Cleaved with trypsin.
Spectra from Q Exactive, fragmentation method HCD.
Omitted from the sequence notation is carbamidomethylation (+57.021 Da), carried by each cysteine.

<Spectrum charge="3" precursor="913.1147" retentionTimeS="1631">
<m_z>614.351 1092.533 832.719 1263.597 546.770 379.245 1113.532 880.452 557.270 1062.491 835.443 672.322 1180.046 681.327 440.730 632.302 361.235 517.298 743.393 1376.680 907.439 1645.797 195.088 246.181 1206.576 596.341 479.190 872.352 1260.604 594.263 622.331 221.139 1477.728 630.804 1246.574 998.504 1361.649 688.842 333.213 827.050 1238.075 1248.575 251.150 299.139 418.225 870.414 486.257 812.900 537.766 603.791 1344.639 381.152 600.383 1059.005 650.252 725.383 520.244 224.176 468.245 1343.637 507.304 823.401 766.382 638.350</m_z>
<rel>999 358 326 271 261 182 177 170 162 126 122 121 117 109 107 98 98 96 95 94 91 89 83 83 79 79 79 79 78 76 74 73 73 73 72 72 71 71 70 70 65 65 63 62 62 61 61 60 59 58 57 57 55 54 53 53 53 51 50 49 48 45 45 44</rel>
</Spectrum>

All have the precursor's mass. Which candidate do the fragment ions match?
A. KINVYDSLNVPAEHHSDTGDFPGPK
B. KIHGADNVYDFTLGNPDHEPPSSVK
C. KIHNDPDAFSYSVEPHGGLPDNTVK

B. Tally of matched b and y ions: 2 for A, 37 for B and 6 for C.

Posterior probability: 0.99
Ions assigned: internal-HG (195.088), b2-18 (224.176), y2 (246.181), internal-IH (251.150), y3 (333.213), b3-18 (361.235), b3 (379.245), internal-HGAD (381.152), b8^2 (418.225), y8^2 (440.730), internal-PPSSV (468.245), internal-PDHE (479.190), b5 (507.304), y5 (517.298), y10-18^2 (537.766), y10^2 (546.770), b10^2 (557.270), y6-18 (596.341), y11^2 (603.791), y6 (614.351), b6 (622.331), b11^2 (630.804), y12^2 (632.302), b12-18^2 (672.322), b12^2 (681.327), y13^2 (688.842), y7-18 (725.383), y7 (743.393), b14^2 (766.382), y15^2 (812.900), b15^2 (823.401), y23^3 (832.719), b8 (835.443), y16^2 (870.414), y8 (880.452), precursor-17^3 (907.439), b9 (998.504), b19^2 (1062.491), y10 (1092.533), b10 (1113.532), y22^2 (1180.046), y11 (1206.576), b23-17^2 (1238.075), b23^2 (1246.574), y23^2 (1248.575), b11 (1260.604), y12 (1263.597), b12-18 (1343.637), b12-18 13C (1344.639), b12 (1361.649), y13 (1376.680), y14 (1477.728), b15 (1645.797)